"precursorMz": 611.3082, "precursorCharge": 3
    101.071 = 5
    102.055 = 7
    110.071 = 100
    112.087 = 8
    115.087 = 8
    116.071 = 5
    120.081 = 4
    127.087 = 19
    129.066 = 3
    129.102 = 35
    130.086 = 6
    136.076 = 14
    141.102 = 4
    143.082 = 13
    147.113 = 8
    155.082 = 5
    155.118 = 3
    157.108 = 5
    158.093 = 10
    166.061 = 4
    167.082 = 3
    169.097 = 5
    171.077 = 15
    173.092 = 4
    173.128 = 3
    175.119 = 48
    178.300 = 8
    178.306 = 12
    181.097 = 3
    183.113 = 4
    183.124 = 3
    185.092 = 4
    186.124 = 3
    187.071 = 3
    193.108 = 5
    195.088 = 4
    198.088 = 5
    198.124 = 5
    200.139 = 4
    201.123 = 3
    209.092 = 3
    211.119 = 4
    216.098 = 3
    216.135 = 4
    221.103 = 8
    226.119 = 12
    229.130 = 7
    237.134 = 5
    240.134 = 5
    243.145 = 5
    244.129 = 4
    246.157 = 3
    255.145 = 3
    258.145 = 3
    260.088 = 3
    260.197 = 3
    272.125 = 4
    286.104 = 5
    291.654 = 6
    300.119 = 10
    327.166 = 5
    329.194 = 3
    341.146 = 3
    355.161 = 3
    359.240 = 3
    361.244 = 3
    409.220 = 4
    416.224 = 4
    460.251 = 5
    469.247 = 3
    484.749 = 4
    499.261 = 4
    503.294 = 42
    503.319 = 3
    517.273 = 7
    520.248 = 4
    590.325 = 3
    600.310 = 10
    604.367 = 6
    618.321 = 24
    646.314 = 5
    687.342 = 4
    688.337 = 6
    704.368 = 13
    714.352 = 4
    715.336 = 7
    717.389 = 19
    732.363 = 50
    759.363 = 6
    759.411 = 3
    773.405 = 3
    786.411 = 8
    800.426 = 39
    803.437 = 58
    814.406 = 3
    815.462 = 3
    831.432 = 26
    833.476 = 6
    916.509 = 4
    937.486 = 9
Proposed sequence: RATSTTNVHM(+15.99)VDGSLAR
Est. probability: 0.99
PTMs: oxidation on M10; Chemical formula: C73H126N26O27S; Calculated mass: 1830.9006 Da
Annotated peaks:
imm. H	110.071
imm. R-NH3	112.087
int(AT-H2O)	155.082
y1-H2O	157.108
y1-NH3	158.093
int(AT)	173.092
int(SL-CO)	173.128
y1	175.119
int(SL-H2O)	183.113
int(TN-H2O)	198.088
int(SL)	201.123
b2-NH3	211.119
int(TN)	216.098
y2-NH3	229.130
int(VH)	237.134
int(GSL-H2O)	240.134
y5-H2O++	243.145
y2	246.157
int(GSL)	258.145
int(DGS)	260.088
int(VDG)	272.125
b3	329.194
y3	359.240
b4	416.224
b9++	484.749
b5-H2O	499.261
y5	503.294
b5	517.273
a6	590.325
b6-H2O	600.310
b6	618.321
a7	704.368
b7-H2O	714.352
b7-NH3	715.336
y7	717.389
b7	732.363
y8-CH4SO	800.426
a8	803.437
b8-NH3	814.406
b8	831.432
y9-CH4SO	937.486

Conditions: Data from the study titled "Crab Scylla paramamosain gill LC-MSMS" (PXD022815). The analysed material came from Scylla paramamosain. Label-free proteomics of mud crab gills to study responses to low (5 ppt) and high (33 ppt) salinity compared with 25 ppt control, after 6 hours and 10 days of exposure. Three individuals per group were sampled. The peptides come from proteins digested with trypsin. Acquisition details: instrument Orbitrap Fusion Lumos, fragmentation HCD.